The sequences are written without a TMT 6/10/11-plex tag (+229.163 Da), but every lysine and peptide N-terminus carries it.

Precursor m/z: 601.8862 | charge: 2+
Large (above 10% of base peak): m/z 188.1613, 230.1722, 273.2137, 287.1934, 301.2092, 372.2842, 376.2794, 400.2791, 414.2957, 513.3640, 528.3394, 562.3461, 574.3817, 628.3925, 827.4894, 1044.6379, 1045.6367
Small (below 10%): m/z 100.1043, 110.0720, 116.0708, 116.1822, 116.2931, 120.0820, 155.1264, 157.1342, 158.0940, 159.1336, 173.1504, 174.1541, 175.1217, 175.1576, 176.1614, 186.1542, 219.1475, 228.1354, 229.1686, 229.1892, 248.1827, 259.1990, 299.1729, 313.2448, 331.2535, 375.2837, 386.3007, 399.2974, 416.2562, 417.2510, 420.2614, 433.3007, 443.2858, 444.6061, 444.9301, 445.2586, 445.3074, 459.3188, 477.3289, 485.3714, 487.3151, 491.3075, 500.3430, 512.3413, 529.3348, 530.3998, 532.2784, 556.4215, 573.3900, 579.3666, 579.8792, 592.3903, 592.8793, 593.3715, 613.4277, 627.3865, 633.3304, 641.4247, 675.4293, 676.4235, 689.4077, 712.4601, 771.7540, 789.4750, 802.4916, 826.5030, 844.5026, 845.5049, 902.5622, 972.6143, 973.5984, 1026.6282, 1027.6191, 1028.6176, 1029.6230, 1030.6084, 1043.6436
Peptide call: ALNLADK - 99%
Theoretical neutral mass: 1201.7436 Da
Precursor error: +11.8 ppm
Share of listed intensity explained: 40%
Cleavages seen: 6 of 6
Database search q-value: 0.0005
Neutral mass: 1201.758 Da
Residues whose order the peaks leave open: none
Annotation:
376.2794,y1
491.3075,y2
562.3461,y3
675.4293,y4
789.4750,y5
902.5622,y6
301.2092,b1
414.2957,b2
528.3394,b3
641.4247,b4
712.4601,b5
827.4894,b6
273.2137,a1
386.3007,a2
500.3430,a3
613.4277,a4
592.8793,p-18^2
593.3715,p-17^2
299.1729,internal NLA
230.1722,cleaved tag

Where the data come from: The digesting enzyme was trypsin. The experiment used HCD for fragmentation.